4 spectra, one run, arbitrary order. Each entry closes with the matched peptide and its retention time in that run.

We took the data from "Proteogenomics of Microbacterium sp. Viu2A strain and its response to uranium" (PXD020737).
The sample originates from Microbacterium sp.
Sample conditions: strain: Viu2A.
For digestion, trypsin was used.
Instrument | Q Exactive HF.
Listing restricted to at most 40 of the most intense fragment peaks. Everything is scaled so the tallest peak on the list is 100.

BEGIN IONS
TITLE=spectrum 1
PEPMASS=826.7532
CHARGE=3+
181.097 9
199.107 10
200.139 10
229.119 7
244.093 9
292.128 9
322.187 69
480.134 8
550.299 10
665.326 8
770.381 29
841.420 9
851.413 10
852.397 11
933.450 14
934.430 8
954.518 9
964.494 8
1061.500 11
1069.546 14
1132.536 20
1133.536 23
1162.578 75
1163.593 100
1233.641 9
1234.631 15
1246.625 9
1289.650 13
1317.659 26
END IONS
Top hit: NIERGEAYQALAPTLWDIDFR
Confidence in the match: 99%
Assignments: 181.097 is internal PT-H2O; 199.107 is internal PT; 200.139 is a2; 229.119 is internal DI; 292.128 is internal YQ; 322.187 is y2; 550.299 is y4; 665.326 is y5; 770.381 is b7; 851.413 is y6; 933.450 is b8; 964.494 is y7; 1061.500 is b9; 1132.536 is b10; 1133.536 is b10 13C; 1162.578 is y9; 1233.641 is y10
RT: 111.8 min

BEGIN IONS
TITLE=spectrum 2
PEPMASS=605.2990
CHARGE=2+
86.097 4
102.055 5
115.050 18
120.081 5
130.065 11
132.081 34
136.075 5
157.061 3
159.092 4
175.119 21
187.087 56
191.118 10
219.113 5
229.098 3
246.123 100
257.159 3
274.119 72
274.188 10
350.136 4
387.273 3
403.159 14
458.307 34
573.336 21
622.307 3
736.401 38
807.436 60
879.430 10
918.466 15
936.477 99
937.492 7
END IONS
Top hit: SWEAYDAIVR
Confidence in the match: 99%
Assignments: 86.097 is Imm-L/I; 102.055 is Imm-E; 136.075 is Imm-Y; 159.092 is Imm-W; 175.119 is y1; 246.123 is a2; 257.159 is y2-NH3; 274.119 is b2; 274.188 is y2; 350.136 is internal AYD; 387.273 is y3; 403.159 is b3; 458.307 is y4; 573.336 is y5; 736.401 is y6; 807.436 is y7; 918.466 is y8-H2O; 936.477 is y8
RT: 78.5 min

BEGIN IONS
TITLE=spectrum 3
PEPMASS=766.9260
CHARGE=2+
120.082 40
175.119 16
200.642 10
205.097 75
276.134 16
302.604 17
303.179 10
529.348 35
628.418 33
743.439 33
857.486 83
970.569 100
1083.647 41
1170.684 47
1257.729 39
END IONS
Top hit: FGASSLLNDVLLQR
Confidence in the match: 99%
Assignments: 120.082 is Imm-F; 175.119 is y1; 205.097 is b2; 276.134 is b3; 303.179 is y2; 529.348 is y4; 628.418 is y5; 743.439 is y6; 857.486 is y7; 970.569 is y8; 1083.647 is y9; 1170.684 is y10; 1257.729 is y11
RT: 112.7 min

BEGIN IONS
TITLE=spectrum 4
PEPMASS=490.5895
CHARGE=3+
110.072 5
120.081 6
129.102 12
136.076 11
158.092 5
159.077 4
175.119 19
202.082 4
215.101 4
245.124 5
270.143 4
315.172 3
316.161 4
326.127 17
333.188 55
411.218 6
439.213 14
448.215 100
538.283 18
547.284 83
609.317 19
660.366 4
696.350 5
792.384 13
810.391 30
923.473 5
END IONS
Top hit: MGHLVASNIVDASR
Confidence in the match: 99%
Assignments: 110.072 is Imm-H; 158.092 is y1-NH3; 159.077 is internal AS; 175.119 is y1; 202.082 is internal SN; 215.101 is internal VD; 245.124 is y2-NH3; 316.161 is y3-NH3; 326.127 is b3; 333.188 is y3; 411.218 is a4; 439.213 is b4; 448.215 is y4; 538.283 is b5; 547.284 is y5; 609.317 is b6; 660.366 is y6; 696.350 is b7; 792.384 is b8-H2O; 810.391 is b8; 923.473 is b9
RT: 53.4 min